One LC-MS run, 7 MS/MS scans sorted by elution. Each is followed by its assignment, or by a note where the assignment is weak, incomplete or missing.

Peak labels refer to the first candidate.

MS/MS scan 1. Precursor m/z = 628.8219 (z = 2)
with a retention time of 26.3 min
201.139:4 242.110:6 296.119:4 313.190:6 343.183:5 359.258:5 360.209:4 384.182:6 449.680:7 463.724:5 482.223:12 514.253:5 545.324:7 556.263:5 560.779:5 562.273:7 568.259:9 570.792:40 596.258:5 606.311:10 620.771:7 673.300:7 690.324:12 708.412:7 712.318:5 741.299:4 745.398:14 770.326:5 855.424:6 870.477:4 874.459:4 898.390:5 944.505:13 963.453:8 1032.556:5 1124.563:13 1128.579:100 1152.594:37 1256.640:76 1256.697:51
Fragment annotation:
- y3+, 359.258
- b4+, 384.182
- y5+, 545.324
- b7+, 712.318
- y7+, 745.398
- b9+, 898.390
- y9+, 944.505
- y11+, 1128.579
- precursor+, 1256.640
Peptide matches:
1. (+57.02)-APSAQEAADLVK: highly likely, 90%
Modifications: carbamidomethylation on the N-terminus | Molecular formula: C53H89N15O20 | Precursor mass error: -9.2 ppm | Explained intensity: 43%

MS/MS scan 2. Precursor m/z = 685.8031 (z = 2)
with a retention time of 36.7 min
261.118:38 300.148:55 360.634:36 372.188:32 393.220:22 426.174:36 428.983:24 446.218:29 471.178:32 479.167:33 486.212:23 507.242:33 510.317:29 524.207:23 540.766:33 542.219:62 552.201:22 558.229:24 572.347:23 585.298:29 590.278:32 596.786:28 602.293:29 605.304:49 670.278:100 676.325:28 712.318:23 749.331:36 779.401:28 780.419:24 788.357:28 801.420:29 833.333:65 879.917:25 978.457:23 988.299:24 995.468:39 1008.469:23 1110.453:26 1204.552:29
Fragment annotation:
- y4+, 471.178
- y5-H2O+, 524.207
- y5+, 542.219
- y7+, 670.278
- y8+, 833.333
- y10+, 1110.453
Peptide matches:
1. LFNYYGAADAEH: highly likely, 85%
2. anything else: less likely, 15%
Modifications: none | Molecular formula: C63H83N15O20 | Precursor mass error: -1.6 ppm | Explained intensity: 23%

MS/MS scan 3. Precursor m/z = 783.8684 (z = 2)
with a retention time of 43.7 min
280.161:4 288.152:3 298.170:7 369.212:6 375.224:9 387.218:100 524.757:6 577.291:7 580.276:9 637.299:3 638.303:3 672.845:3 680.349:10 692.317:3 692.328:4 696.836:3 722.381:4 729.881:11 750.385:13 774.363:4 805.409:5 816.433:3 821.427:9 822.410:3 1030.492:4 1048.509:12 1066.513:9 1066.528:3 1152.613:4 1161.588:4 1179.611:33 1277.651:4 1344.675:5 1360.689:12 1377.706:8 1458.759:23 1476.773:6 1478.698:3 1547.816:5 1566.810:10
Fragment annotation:
- b3+, 288.152
- y3+, 375.224
- y5+, 577.291
- y6+, 692.328
- precursor-H2O++, 774.363
- y7+, 805.409
- y13+, 1478.698
Peptide matches:
1. SSLSEEQLDAMVEK picked at isotope +1: highly likely, 90%
Modifications: none | Molecular formula: C64H108N16O27S | Explained intensity: 10%

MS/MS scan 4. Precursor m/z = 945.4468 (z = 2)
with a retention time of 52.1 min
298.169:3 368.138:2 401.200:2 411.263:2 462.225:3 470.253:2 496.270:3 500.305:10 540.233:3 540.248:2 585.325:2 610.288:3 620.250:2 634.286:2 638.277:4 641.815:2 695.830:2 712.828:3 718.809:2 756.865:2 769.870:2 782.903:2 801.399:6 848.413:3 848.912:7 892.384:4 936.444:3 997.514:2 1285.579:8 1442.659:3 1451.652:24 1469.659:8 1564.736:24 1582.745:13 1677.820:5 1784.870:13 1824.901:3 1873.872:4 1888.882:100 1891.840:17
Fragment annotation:
- b4+, 401.200
- y4+, 462.225
- b5-H2O+, 496.270
- b6+, 585.325
- y7+, 801.399
- b8+, 892.384
- precursor-NH3++, 936.444
- y9+, 997.514
Peptide matches:
1. ADITIAC(+57.02)M(+15.99)PVPIEEASR picked at isotope +1: more likely than not, 75%
2. anything else: less likely, 25%

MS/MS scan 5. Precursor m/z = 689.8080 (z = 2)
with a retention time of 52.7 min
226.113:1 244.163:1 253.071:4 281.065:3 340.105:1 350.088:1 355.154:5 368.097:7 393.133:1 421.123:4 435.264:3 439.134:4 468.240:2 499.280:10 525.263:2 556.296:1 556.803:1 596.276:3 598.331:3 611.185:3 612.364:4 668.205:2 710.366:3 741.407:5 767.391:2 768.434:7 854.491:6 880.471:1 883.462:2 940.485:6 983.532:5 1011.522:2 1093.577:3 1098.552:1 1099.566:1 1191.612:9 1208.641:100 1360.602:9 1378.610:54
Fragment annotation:
- a2+, 253.071
- b2+, 281.065
- a3+, 340.105
- b3-H2O+, 350.088
- b3+, 368.097
- b4-H2O+, 421.123
- y3+, 435.264
- b4+, 439.134
- y4+, 598.331
- b6+, 611.185
- b7+, 668.205
- y6+, 768.434
- y7+, 883.462
- y8+, 940.485
- y9+, 1011.522
- y10+, 1098.552
- precursor+, 1378.610
Peptide matches:
1. C(+39.99)HSAGDGLYFLR: more likely than not, 75%
2. anything else: less likely, 25%

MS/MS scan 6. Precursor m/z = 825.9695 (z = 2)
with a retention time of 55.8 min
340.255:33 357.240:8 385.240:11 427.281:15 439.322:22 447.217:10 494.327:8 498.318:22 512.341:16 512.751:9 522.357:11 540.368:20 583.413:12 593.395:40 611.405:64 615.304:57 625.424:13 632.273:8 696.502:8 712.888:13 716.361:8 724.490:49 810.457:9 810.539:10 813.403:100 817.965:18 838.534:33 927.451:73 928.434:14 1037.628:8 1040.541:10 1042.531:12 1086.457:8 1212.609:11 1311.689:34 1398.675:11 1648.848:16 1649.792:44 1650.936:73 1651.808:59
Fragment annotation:
- b3+, 340.255
- LVTA internal, 385.240
- b4+, 439.322
- y4+, 447.217
- b5-H2O+, 522.357
- b5+, 540.368
- a6+, 583.413
- b6-H2O+, 593.395
- b6+, 611.405
- y6+, 615.304
- y14++, 712.888
- y7+, 716.361
- b7+, 724.490
- a8+, 810.539
- y8+, 813.403
- b8+, 838.534
- y9+, 927.451
- y10+, 1040.541
- y12+, 1212.609
- y13+, 1311.689
- precursor+, 1650.936
Peptide matches:
1. LILVTAINPTPAGE(+57.02)GK: more likely than not, 65%
2. LILVTAINPTPAGEGK(+57.02): less likely, 5%
3. anything else: less likely, 30%

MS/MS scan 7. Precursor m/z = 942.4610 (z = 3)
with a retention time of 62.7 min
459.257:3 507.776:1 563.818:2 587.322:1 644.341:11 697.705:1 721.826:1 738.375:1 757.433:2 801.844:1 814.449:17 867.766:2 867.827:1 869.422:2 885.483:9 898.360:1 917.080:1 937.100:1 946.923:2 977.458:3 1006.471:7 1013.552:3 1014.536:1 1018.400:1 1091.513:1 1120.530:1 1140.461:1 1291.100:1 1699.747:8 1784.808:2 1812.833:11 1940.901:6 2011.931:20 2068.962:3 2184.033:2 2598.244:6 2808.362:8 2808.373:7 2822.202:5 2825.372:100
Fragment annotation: none
Peptide matches: unassigned

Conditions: Digest: trypsin.